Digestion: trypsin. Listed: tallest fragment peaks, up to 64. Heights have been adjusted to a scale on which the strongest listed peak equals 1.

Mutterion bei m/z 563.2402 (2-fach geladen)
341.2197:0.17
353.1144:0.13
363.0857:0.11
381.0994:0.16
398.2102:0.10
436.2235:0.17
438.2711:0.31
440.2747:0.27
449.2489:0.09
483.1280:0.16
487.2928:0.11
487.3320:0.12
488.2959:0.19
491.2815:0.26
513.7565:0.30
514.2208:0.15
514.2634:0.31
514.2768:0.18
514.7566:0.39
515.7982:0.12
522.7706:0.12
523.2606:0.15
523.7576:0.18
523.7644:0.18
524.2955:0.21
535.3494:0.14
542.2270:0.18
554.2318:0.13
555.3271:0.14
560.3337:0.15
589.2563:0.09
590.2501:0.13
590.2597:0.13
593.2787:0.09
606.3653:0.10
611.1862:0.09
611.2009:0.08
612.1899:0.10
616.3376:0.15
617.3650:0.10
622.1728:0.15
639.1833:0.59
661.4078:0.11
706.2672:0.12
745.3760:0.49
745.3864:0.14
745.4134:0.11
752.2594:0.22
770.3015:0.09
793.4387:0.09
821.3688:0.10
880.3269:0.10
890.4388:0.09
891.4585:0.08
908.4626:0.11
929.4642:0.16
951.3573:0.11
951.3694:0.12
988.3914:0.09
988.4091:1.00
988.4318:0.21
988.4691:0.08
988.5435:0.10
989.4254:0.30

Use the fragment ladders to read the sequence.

Precursor neutral mass is 1124.466 Da (m/z 563.2402, charge state 2+).

y series, C-terminal end first, starting from the mass of water plus a proton (19.018):
y? 487.2928: +468.2750 = residues not identified by this step
y? 616.3376: +129.0448 = E
y? 745.3864: +129.0488 = E
y? 988.4091: +243.0227 = Y(+79.97)
MH+ minus the last y ion: 137.06 = H

b-ion series, N-terminus onward, starting at 1.007 (a proton):
b? 381.0994: +380.0921 = residues not identified by this step
b? 639.1833: +258.0839 = a mass that would fit E + E
b? 752.2594: +113.0761 = L/I
b? 880.3269: +128.0675 = Q
b? 951.3573: +71.0304 = A
Taking water and the last b ion from MH+ leaves 156.11 = R

HY[+79.9663]EELQAR, calculated mass 1124.465 Da, is the peptide that was matched. Telling L from I takes more than these masses.

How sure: very high
Matched peaks:
988.4091 → y7+
639.1833 → b4+
752.2594 → b5+
381.0994 → b2+
616.3376 → y5+
745.3864 → y6+
554.2318 → precursor-H2O++
951.3573 → b7+
487.2928 → y4+
363.0857 → b2-H2O+
880.3269 → b6+
611.1862 → a4+